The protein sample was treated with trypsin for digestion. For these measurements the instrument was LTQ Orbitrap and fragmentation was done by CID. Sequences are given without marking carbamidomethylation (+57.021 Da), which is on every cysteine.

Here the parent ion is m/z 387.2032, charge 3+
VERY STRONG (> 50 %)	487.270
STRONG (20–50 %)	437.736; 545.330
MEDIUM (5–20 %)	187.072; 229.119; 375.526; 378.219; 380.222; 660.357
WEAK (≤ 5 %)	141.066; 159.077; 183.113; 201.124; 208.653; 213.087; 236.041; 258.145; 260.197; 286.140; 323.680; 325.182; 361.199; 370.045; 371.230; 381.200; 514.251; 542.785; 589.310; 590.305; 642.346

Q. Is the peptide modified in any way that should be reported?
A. No, none to report.

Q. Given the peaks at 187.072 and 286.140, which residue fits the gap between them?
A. The observed gap, 99.068, agrees with the residue mass of valine (V), 99.068.

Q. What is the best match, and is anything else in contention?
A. GEVDIDDLKR (firm, 99%)

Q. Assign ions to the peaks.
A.
159.08,a2
187.07,b2
201.12,EV-CO internal
208.65,y3²⁺
229.12,EV internal
258.15,a3
286.14,b3
323.68,y5²⁺
325.18,y8³⁺
380.22,y6²⁺
381.20,p-H2O³⁺
437.74,y7²⁺
487.27,y8²⁺
514.25,b5
542.79,y9-H2O²⁺